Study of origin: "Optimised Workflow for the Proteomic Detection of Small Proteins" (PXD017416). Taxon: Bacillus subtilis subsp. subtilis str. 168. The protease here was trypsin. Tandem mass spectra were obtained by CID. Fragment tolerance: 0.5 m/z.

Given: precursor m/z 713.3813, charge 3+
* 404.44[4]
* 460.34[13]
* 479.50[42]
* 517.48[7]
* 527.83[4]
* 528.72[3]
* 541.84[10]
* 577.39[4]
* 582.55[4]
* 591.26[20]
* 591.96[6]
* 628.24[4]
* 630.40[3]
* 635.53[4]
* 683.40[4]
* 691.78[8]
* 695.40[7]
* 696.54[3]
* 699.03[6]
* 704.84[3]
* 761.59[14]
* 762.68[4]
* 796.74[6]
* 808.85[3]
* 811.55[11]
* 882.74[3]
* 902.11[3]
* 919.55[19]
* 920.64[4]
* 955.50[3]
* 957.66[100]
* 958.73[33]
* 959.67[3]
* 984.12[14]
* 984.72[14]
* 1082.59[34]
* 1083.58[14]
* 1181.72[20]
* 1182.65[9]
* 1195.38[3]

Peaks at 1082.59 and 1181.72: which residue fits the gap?
The two peaks differ by 99.13; this matches valine (V), residue mass 99.07.

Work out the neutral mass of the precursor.
With 1.00728 as the proton mass, (m/z − 1.00728) × 3 = 2137.122 Da.

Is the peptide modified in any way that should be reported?
Yes, the peptide is modified: carbamylation on the N-terminus.

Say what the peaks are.
- y4, 404.44
- y5 +I, 517.48
- y7 +ML, 761.59
- y9 +PV, 957.66
- y9++, 479.50
- y14++, 796.74
- y17++ +FDI, 984.12
- b7, 919.55
- b7++, 460.34
- b8 +Y, 1082.59
- b8++, 541.84
- b9 +V, 1181.72
- b9++, 591.26
- b13++, 811.55
- b9-H2O++, 582.55
- y7 isotope, 762.68
- b7 isotope, 920.64
- y9 isotope, 958.73
- b8 isotope, 1083.58
- b9 isotope, 1182.65

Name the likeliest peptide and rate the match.
(+43.01)-QFDISERYVPVMLISIGK (prob. 85%) or anything else (prob. 15%)